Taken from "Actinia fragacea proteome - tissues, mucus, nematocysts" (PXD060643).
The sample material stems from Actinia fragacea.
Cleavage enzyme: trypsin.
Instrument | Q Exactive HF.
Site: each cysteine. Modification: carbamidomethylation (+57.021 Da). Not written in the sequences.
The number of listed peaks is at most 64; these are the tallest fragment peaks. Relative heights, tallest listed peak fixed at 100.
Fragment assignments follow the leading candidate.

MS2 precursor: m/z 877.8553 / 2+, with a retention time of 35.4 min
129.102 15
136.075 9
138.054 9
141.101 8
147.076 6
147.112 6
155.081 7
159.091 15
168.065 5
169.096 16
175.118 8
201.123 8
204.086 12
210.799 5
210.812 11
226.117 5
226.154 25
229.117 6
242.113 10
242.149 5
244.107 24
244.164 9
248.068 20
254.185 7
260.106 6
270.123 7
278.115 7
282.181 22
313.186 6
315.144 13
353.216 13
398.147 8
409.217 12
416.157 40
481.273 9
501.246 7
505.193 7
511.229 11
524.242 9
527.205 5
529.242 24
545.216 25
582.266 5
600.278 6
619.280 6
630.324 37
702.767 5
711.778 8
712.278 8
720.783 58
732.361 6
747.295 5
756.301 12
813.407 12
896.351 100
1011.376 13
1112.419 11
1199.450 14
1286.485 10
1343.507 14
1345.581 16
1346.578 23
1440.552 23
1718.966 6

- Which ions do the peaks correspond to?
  {"175.118": "y1", "409.217": "y3", "524.242": "y4", "896.351": "y7", "1011.376": "y8", "1112.419": "y9", "1199.450": "y10", "1286.485": "y11", "1343.507": "y12", "1440.552": "y13", "720.783": "y13^2", "756.301": "y14^2", "244.107": "b2", "315.144": "b3", "711.778": "y13-18^2", "747.295": "y14-18^2", "141.101": "AP-28 internal", "155.081": "PG internal", "169.096": "AP internal", "226.117": "GAP internal", "242.113": "PGS internal", "545.216": "PGSSTD internal", "136.075": "Imm-Y", "159.091": "Imm-W", "712.278": "y13-18^2 13C"}

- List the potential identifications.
  WGAPGSSTDPCDDAYR, 0.99

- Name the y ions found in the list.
  y1, y3, y4, y7, y8, y9, y10, y11, y12, y13 and y14.

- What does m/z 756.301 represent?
  Peak at m/z 756.301, assigned y14^2: the last 14 residues (APGSSTDPCDDAYR), charge 2+.

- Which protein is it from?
  Carboxypeptidase B-like (LOC116293345, A0A6P8HJR5, Actinia tenebrosa), residues 256 to 271.